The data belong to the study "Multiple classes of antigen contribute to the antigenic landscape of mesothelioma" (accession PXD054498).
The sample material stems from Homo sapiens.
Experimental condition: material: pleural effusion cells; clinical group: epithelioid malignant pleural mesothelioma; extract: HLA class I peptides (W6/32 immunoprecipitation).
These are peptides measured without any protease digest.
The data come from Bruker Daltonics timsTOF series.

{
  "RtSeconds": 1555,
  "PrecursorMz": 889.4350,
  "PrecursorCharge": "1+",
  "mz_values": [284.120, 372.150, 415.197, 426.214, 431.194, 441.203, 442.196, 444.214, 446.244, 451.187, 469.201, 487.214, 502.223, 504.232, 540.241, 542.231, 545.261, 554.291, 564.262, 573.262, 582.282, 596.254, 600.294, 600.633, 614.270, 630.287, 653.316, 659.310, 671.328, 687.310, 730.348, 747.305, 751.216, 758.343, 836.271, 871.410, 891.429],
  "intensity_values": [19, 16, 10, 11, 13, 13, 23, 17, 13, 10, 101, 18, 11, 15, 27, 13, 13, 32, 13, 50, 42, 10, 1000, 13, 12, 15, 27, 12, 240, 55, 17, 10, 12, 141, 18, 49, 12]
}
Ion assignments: {"600.294": "y7", "671.328": "y8", "444.214": "b5", "573.262": "b6", "630.287": "b7", "687.310": "b8", "758.343": "b9", "582.282": "y7-H2O", "653.316": "y8-H2O", "426.214": "b5-H2O", "545.261": "a6", "659.310": "a8", "730.348": "a9", "871.410": "precursor-H2O", "284.120": "internal PGE", "469.201": "internal PGEGGA"}
Sequences that fit: {"FAAPGEGGAL": "very strong"}
Mods: none; Molecular formula: C40H60N10O13; Precursor error: -7.2 ppm; Explained intensity: 85%; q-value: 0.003; From protein: Protein capicua homolog (CIC, Q96RK0); Location: 1310-1319; Taxon: Homo sapiens; Observed mass: 888.428 Da; Residues whose order the peaks leave open: F1-A2, P4-G5